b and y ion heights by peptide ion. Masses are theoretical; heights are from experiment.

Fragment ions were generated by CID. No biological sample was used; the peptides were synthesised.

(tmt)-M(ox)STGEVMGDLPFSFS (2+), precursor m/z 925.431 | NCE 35
1266.591=999 b(10) / 584.271=799 y(5) / 697.356=470 y(6) / 869.404=440 y(8) / 850.418=380 b(6) / 751.349=330 b(5)
981.458=250 b(7) / 1153.507=240 b(9) / 1000.444=180 y(9) / 812.383=100 y(7) / 1510.712=80 b(12) / 1099.513=60 y(10)
622.307=30 b(4) / 1038.480=30 b(8) / 377.206=20 b(1) / 565.285=20 b(3) / 1228.555=20 y(11) / 1285.577=20 y(12)
340.150=10 y(3)

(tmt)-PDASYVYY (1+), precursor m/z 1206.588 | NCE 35
862.451=999 b(6) / 1025.514=769 b(7) / 763.382=629 b(5) / 442.250=220 b(2) / 600.319=200 b(4) / 513.287=100 b(3)

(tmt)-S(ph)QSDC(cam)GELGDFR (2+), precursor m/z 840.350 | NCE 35
322.187=999 y(2) / 953.415=699 y(8) / 1358.513=639 b(10) / 727.286=480 b(4) / 793.384=350 y(7) / 607.320=200 y(5)
1073.381=180 b(7) / 736.362=150 y(6) / 1155.474=130 y(10) / 1186.465=110 b(8) / 1068.442=100 y(9) / 1283.532=100 y(11)
397.169=80 b(1) / 494.236=70 y(4) / 1243.486=70 b(9) / 1505.582=70 b(11) / 887.317=60 b(5) / 944.338=50 b(6)
612.259=40 b(3) / 642.270=40 y(11)^2 / 477.211=30 y(8)^2 / 437.214=20 y(3) / 534.724=20 y(9)^2 / 578.240=10 y(10)^2

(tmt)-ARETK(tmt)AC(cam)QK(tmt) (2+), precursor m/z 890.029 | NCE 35
1193.708=999 y(6) / 504.334=969 y(2) / 376.276=889 y(1) / 586.351=789 b(3) / 1275.724=450 b(7) / 1403.783=370 b(8)
702.395=320 b(8)^2 / 735.402=140 y(4) / 687.399=130 b(4) / 457.308=100 b(2) / 1044.657=80 b(5) / 558.351=60 b(6)^2
522.832=40 b(5)^2 / 1322.750=40 y(7) / 301.207=30 b(1) / 546.834=30 y(5)^2 / 661.879=30 y(7)^2 / 597.357=20 y(6)^2
638.366=20 b(7)^2 / 344.203=10 b(4)^2 / 739.929=10 y(8)^2 / 1092.660=10 y(5) / 1115.694=10 b(6)

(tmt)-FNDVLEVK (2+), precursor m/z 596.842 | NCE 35
947.504=999 b(6) / 587.376=785 y(5) / 818.461=619 b(5) / 606.308=523 b(3) / 705.377=476 b(4) / 1046.572=309 b(7)
816.446=262 y(7) / 246.181=190 y(2) / 377.239=119 b(1) / 375.224=95 y(3) / 488.308=71 y(4) / 491.282=71 b(2)
702.403=48 y(6)

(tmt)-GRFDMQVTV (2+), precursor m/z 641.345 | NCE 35
582.805=999 b(8)^2 / 532.281=869 b(7)^2 / 482.747=769 b(6)^2 / 353.198=629 b(4)^2 / 705.388=360 b(4) / 1063.556=150 b(7)
964.487=130 b(6) / 577.301=100 y(5) / 418.718=90 b(5)^2 / 219.134=70 y(2) / 836.429=50 b(5) / 443.293=30 b(2)
590.361=30 b(3) / 318.202=20 y(3) / 498.253=10 y(8)^2 / 839.397=10 y(7)

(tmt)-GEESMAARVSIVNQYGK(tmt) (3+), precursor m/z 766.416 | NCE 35
876.985=999 y(14)^2 / 1061.525=733 b(8) / 596.361=621 y(3) / 838.462=599 y(5) / 851.443=566 b(14)^2 / 941.506=566 y(15)^2
433.297=544 y(2) / 787.414=411 b(13)^2 / 531.266=389 b(8)^2 / 545.277=389 b(3) / 724.419=389 y(4) / 834.386=377 b(6)
376.276=355 y(1) / 937.530=355 y(6) / 961.486=322 b(16)^2 / 416.234=311 b(2) / 730.392=311 b(12)^2 / 932.975=311 b(15)^2
632.309=278 b(4) / 680.858=255 b(11)^2 / 624.316=244 b(10)^2 / 833.469=244 y(13)^2 / 905.424=233 b(7) / 1137.646=178 y(8)
1050.615=144 y(7) / 1236.715=144 y(9) / 696.912=133 y(10)^2 / 1006.028=111 y(16)^2 / 732.430=89 y(11)^2 / 1459.778=67 b(12)
618.861=55 y(9)^2 / 1360.709=55 b(11) / 287.192=44 b(1) / 525.811=33 y(7)^2 / 569.327=33 y(8)^2 / 1160.593=33 b(9)
298.684=22 y(3)^2 / 419.735=22 y(5)^2 / 580.800=22 b(9)^2 / 1247.625=22 b(10) / 1573.821=22 b(13) / 1701.879=11 b(14)

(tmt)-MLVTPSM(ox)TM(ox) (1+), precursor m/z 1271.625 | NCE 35
674.411=999 b(4) / 573.363=440 b(3) / 1106.579=380 b(8) / 474.295=190 b(2) / 598.221=170 y(5) / 1005.531=140 b(7)
699.269=130 y(6) / 858.496=100 b(6) / 911.421=40 y(8) / 361.211=30 b(1) / 798.337=20 y(7)

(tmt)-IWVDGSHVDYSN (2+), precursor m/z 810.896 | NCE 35
619.822=999 b(9)^2 / 701.354=549 b(10)^2 / 744.870=420 b(11)^2 / 743.429=400 b(4) / 512.774=300 b(7)^2 / 562.309=270 b(8)^2
887.482=190 b(6) / 1024.541=160 b(7) / 1123.610=120 b(8) / 878.364=110 y(8) / 734.310=80 y(6) / 628.402=60 b(3)
800.450=50 b(5) / 343.254=40 b(1) / 529.334=40 b(2) / 993.391=40 y(9) / 1238.637=40 b(9) / 1278.539=40 y(11)
498.183=20 y(4) / 597.251=20 y(5) / 1092.459=20 y(10) / 383.156=10 y(3)

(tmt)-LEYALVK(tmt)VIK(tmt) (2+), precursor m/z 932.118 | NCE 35
819.481=999 b(5) / 706.397=799 b(4) / 687.942=779 b(8)^2 / 744.484=779 b(9)^2 / 945.686=689 y(4) / 376.276=649 y(1)
1044.755=649 y(5) / 1275.808=569 b(7) / 1157.839=539 y(6) / 489.360=529 y(2) / 472.297=519 b(2) / 638.407=509 b(7)^2
635.360=480 b(3) / 1374.876=470 b(8) / 1487.960=460 b(9) / 1228.876=450 y(7) / 1391.939=450 y(8) / 588.428=400 y(3)
696.473=380 y(8)^2 / 760.994=300 y(9)^2 / 1520.982=250 y(9) / 343.254=200 b(1) / 579.423=110 y(6)^2 / 522.881=90 y(5)^2
614.941=90 y(7)^2

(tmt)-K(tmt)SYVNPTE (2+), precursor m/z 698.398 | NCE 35
525.821=999 b(5)^2 / 624.871=659 b(7)^2 / 1050.635=470 b(5) / 936.592=220 b(4) / 468.800=200 b(4)^2 / 574.347=190 b(6)^2
346.161=150 y(3) / 837.523=80 b(3) / 460.204=60 y(4) / 587.428=60 b(1) / 674.460=40 b(2) / 249.108=30 y(2)
559.272=20 y(5) / 809.368=20 y(7)